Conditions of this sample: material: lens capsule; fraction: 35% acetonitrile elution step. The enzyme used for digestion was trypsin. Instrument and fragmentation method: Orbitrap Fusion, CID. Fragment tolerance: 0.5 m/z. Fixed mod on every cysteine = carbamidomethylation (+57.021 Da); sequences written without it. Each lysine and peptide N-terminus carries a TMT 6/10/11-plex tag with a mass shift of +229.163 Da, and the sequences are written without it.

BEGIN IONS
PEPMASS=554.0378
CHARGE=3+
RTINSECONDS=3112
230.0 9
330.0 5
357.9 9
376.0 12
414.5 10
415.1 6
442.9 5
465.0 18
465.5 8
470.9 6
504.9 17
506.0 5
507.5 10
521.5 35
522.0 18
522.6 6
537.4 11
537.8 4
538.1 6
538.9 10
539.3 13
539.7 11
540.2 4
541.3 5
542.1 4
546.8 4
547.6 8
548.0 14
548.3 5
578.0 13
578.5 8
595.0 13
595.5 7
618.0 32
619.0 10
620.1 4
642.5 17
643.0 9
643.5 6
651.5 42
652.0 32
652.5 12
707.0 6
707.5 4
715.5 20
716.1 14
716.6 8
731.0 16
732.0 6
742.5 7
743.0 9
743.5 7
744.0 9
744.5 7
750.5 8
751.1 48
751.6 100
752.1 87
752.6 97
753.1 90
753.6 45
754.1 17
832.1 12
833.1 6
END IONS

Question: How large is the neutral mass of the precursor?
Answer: By the relation M = (m/z − 1.00728) × 3, M is 1659.092 Da.

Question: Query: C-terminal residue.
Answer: Lysine, written K.

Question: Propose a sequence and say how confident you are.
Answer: QIKTLIEK (98%)

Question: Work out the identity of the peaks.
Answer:
ion	m/z
y7++	651.5
b5++	521.5
y3+	618.0
b4++	465.0
y2+	504.9
y4+	731.0
p-H2O+++	548.0
b6++	578.0
y6++	595.0
y5+	832.1
y1+	376.0
b3++	414.5
y3+ 13C	619.0
b1+	357.9
y4+ 13C	732.0
b2+	470.9
y5+ 13C	833.1
a2+	442.9
a1+	330.0
y2+ 13C	506.0